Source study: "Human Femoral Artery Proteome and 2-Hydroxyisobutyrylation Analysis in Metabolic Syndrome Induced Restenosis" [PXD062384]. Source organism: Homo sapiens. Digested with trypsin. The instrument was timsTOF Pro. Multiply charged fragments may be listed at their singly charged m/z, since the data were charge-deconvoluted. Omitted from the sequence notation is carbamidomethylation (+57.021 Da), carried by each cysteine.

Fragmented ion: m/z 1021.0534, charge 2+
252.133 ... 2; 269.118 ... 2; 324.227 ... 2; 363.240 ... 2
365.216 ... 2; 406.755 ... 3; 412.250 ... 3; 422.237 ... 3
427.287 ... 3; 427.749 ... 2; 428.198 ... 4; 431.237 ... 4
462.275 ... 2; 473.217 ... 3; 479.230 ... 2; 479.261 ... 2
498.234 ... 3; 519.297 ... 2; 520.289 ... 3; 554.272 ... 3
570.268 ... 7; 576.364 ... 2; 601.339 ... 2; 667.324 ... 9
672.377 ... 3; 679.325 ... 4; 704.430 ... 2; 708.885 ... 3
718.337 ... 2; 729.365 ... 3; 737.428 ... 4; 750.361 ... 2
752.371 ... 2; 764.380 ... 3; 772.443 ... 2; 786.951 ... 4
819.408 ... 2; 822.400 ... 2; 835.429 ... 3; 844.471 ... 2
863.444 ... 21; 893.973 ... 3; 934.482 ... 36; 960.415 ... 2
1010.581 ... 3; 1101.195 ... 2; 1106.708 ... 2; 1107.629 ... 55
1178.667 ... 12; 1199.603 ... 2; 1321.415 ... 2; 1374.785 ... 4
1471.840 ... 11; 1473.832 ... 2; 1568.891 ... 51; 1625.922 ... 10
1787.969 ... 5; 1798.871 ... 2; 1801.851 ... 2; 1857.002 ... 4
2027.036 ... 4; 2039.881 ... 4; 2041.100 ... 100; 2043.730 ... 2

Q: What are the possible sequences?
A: LAACGPPPVAPPAAVAAVAGGAR (0.99)

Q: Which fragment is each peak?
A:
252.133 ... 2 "int GPP"; 269.118 ... 2 "none"; 324.227 ... 2 "none"; 363.240 ... 2 "none"
365.216 ... 2 "int PPVA"; 406.755 ... 3 "none"; 412.250 ... 3 "none"; 422.237 ... 3 "none"
427.287 ... 3 "none"; 427.749 ... 2 "none"; 428.198 ... 4 "none"; 431.237 ... 4 "y(5)"
462.275 ... 2 "int PPPVA"; 473.217 ... 3 "b(5)"; 479.230 ... 2 "none"; 479.261 ... 2 "none"
498.234 ... 3 "none"; 519.297 ... 2 "none"; 520.289 ... 3 "none"; 554.272 ... 3 "none"
570.268 ... 7 "b(6)"; 576.364 ... 2 "none"; 601.339 ... 2 "y(7)"; 667.324 ... 9 "b(7)"
672.377 ... 3 "y(8)"; 679.325 ... 4 "none"; 704.430 ... 2 "none"; 708.885 ... 3 "none"
718.337 ... 2 "none"; 729.365 ... 3 "none"; 737.428 ... 4 "none"; 750.361 ... 2 "none"
752.371 ... 2 "none"; 764.380 ... 3 "b(8)"; 772.443 ... 2 "none"; 786.951 ... 4 "none"
819.408 ... 2 "none"; 822.400 ... 2 "none"; 835.429 ... 3 "none"; 844.471 ... 2 "none"
863.444 ... 21 "b(9)"; 893.973 ... 3 "none"; 934.482 ... 36 "b(10)"; 960.415 ... 2 "none"
1010.581 ... 3 "y(12)"; 1101.195 ... 2 "none"; 1106.708 ... 2 "none"; 1107.629 ... 55 "y(13)"
1178.667 ... 12 "y(14)"; 1199.603 ... 2 "none"; 1321.415 ... 2 "none"; 1374.785 ... 4 "y(16)"
1471.840 ... 11 "y(17)"; 1473.832 ... 2 "none"; 1568.891 ... 51 "y(18)"; 1625.922 ... 10 "y(19)"
1787.969 ... 5 "none"; 1798.871 ... 2 "none"; 1801.851 ... 2 "none"; 1857.002 ... 4 "y(21)"
2027.036 ... 4 "none"; 2039.881 ... 4 "none"; 2041.100 ... 100 "precursor"; 2043.730 ... 2 "none"

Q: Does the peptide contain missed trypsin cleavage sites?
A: No.